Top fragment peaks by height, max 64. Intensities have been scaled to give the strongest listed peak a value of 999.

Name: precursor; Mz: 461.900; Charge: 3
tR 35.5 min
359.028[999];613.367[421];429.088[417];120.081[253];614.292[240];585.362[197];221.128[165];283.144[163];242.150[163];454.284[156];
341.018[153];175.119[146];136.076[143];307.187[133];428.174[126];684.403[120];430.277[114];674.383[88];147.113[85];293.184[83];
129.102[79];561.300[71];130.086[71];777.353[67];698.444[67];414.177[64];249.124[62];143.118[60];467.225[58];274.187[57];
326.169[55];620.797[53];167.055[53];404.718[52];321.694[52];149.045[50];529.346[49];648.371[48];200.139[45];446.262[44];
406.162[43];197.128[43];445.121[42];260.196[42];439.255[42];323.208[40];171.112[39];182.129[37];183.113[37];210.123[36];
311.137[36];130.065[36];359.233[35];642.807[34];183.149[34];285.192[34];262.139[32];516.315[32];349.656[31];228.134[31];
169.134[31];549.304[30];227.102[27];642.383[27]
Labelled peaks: a2 = 143.118, b2 = 171.112, y1 = 175.119, y4 = 430.277, y5 = 529.346, y12^2 = 642.807
Best hit: VALSSETEVALAR plus a calcium ion in place of two protons (+37.947 Da), site not determined - 40%
Neutral mass: 1382.678 Da

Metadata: The sample is from Homo sapiens. The study asks how meningitis-causing bacteria (NMEC, GBS and SPN) cross the blood-brain barrier, testing whether bacteria-containing vesicles fuse with transferrin receptor vesicles to allow transcytosis in human brain microvascular endothelial cells. Bacteria-containing vesicles were isolated magnetically from infected cells for proteomic analysis. The sample: strain: HBMEC (human brain microvascular endothelial cells). Proteolytic enzyme: trypsin. Mass spectrometer Q Exactive HF, fragmentation HCD.